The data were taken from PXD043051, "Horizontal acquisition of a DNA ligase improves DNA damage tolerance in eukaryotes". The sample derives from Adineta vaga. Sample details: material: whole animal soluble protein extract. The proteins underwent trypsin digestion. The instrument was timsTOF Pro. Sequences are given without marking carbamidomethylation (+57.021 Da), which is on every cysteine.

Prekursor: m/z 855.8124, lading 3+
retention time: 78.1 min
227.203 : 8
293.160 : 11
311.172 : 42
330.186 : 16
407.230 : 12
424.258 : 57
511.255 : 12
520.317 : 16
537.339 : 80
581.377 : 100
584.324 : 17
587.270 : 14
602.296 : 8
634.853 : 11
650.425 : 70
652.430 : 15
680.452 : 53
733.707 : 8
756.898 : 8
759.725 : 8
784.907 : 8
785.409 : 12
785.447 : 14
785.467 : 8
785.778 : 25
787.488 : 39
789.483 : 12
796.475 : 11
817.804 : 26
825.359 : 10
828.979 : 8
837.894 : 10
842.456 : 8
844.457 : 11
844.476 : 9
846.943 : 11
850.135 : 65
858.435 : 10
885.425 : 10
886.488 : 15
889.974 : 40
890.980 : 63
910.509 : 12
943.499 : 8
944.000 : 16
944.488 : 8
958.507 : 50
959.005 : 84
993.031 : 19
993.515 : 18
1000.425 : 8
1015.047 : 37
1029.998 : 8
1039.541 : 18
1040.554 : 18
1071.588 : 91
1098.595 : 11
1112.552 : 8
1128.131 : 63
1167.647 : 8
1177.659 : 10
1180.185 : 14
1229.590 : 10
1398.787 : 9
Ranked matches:
#1 NPVLLLHPLGGWTKEDDVPLPVR | 0.99
Calculated mass: 2564.4115 Da | Explained intensity: 74% | Cleavages seen: 14 of 22 | Neutral mass: 2564.415 Da
Identified fragments:
227.203 : 8 "?"
293.160 : 11 "b3-H2O"
311.172 : 42 "b3"
330.186 : 16 "?"
407.230 : 12 "b4-NH3"
424.258 : 57 "b4"
511.255 : 12 "?"
520.317 : 16 "b5-NH3"
537.339 : 80 "b5"
581.377 : 100 "y5"
584.324 : 17 "y10++"
587.270 : 14 "?"
602.296 : 8 "?"
634.853 : 11 "y11++"
650.425 : 70 "b6"
652.430 : 15 "?"
680.452 : 53 "y6"
733.707 : 8 "?"
756.898 : 8 "?"
759.725 : 8 "?"
784.907 : 8 "y14++"
785.409 : 12 "y14++ M+1"
785.447 : 14 "y21+++"
785.467 : 8 "?"
785.778 : 25 "y21+++ M+1"
787.488 : 39 "b7"
789.483 : 12 "?"
796.475 : 11 "?"
817.804 : 26 "y22+++"
825.359 : 10 "?"
828.979 : 8 "?"
837.894 : 10 "?"
842.456 : 8 "?"
844.457 : 11 "?"
844.476 : 9 "?"
846.943 : 11 "?"
850.135 : 65 "parent-NH3+++"
858.435 : 10 "?"
885.425 : 10 "?"
886.488 : 15 "?"
889.974 : 40 "y16++"
890.980 : 63 "?"
910.509 : 12 "y8"
943.499 : 8 "b17++"
944.000 : 16 "b17++ M+1"
944.488 : 8 "?"
958.507 : 50 "y17++"
959.005 : 84 "y17++ M+1"
993.031 : 19 "b18++"
993.515 : 18 "?"
1000.425 : 8 "?"
1015.047 : 37 "y18++"
1029.998 : 8 "?"
1039.541 : 18 "y9"
1040.554 : 18 "?"
1071.588 : 91 "y19++"
1098.595 : 11 "?"
1112.552 : 8 "?"
1128.131 : 63 "y20++"
1167.647 : 8 "y10"
1177.659 : 10 "y21++"
1180.185 : 14 "?"
1229.590 : 10 "?"
1398.787 : 9 "b13"